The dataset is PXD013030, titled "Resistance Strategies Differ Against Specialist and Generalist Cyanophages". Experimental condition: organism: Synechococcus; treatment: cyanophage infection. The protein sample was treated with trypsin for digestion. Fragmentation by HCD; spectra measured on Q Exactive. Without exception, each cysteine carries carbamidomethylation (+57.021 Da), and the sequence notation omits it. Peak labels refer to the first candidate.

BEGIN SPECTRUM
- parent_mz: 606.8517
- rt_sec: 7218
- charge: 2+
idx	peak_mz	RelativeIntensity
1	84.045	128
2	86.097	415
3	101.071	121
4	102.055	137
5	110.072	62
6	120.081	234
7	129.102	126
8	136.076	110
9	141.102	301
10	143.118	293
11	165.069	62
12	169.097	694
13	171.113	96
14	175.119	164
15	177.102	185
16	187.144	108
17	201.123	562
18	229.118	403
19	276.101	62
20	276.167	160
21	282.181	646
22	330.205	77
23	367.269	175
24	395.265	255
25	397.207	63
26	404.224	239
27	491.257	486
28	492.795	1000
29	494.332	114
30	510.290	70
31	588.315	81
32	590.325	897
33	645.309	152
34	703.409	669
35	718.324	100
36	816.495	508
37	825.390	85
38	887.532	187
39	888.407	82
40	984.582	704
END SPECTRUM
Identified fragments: 492.795 (y10++) | 590.325 (y6) | 984.582 (y10) | 169.097 (internal-PA) | 703.409 (y7) | 282.181 (internal-PAL) | 201.123 (a2) | 816.495 (y8) | 491.257 (y5) | 86.097 (imm(L/I)) | 229.118 (b2) | 141.102 (internal-PA-CO) | 395.265 (internal-PALI) | 404.224 (y4) | 887.532 (y9) | 175.119 (y1) | 276.167 (y2) | 102.055 (imm(E)) | 84.045 (imm(E-H2O)) | 494.332 (internal-PALIV) | 510.290 (b5) | 397.207 (b4)
Interpretation: VEPALIVSGATR [0.99]
Monoisotopic mass: 1211.6874 Da; Share of listed intensity explained: 80%; Bonds covered: 9 of 11